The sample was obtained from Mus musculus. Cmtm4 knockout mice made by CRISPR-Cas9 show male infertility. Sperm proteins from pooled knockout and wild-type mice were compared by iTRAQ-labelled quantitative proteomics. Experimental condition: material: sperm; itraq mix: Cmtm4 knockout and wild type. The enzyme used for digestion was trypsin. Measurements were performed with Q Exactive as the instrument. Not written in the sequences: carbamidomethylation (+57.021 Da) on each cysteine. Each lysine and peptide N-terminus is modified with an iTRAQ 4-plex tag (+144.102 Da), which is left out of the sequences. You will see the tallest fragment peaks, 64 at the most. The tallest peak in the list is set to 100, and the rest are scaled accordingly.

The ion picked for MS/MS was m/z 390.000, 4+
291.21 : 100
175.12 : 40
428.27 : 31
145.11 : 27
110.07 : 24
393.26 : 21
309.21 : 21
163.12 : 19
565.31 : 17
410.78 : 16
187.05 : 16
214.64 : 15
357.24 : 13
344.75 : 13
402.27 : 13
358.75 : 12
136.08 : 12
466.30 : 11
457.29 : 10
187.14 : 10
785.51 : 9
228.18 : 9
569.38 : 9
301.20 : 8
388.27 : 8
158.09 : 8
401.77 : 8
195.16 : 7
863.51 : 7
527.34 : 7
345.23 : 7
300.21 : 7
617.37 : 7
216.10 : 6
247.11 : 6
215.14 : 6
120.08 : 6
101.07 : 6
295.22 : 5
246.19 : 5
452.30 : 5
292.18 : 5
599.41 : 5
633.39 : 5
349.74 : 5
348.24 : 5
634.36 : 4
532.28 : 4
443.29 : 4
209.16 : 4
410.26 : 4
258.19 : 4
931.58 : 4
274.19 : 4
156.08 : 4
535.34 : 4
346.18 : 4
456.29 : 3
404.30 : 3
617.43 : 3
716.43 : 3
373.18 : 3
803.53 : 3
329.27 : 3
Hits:
#1 KLSVSQVVHK (near certain, 99%)
Mods: only the fixed ones
Explained intensity: 52%
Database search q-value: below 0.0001
From protein: Serine protease inhibitor A3K (Serpina3k, P07759)
Position in protein: 351-360
Order not fixed by the main ion series: L2-S3
Peak assignments: 101.07 imm. Q, 110.07 imm. H, 145.11 cleaved tag, 209.16 b1²⁺, 214.64 y2²⁺, 216.10 internal-SQ, 274.19 y1-NH3, 291.21 y1, 300.21 b3-H2O²⁺, 309.21 b3²⁺, 349.74 b4-H2O²⁺, 358.75 b4²⁺, 393.26 b5-H2O²⁺, 402.27 b5²⁺, 410.26 y2-H2O, 428.27 y2, 457.29 b6-H2O²⁺, 466.30 b6²⁺, 527.34 y3, 599.41 b3-H2O, 617.43 b3, 785.51 b5-H2O, 803.53 b5, 931.58 b6